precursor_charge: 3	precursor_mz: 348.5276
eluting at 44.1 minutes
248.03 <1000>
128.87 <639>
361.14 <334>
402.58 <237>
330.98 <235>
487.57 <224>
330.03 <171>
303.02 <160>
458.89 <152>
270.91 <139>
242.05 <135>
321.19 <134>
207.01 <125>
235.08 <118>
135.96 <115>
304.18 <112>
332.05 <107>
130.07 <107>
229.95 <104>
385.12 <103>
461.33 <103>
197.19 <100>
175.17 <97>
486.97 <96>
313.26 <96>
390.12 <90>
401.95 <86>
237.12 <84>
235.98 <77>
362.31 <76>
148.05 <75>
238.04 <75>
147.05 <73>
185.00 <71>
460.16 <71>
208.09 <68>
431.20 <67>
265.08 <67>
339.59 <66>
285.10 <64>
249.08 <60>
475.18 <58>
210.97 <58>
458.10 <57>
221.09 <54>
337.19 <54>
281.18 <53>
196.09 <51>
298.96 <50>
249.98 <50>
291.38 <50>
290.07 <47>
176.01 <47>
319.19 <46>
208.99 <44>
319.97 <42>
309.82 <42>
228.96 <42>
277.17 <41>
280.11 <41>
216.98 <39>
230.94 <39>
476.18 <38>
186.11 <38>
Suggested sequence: LHGFNNLTK
Reliability: uncertain
Other candidates: NRGGSPNLTK, outside chance
The evidence is split between these peptides.
Fragment ions (top candidate):
  147.05 y(1)
  248.03 y(2)
  361.14 y(3)
  362.31 y(3) 13C

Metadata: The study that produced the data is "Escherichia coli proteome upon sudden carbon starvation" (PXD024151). Sample from Escherichia coli. Experimental condition: material: cells. The proteins underwent trypsin digestion. Tandem mass spectra were obtained on LTQ Orbitrap Elite by means of CID fragmentation. Fragment masses are of low resolution, good to about 0.5 m/z.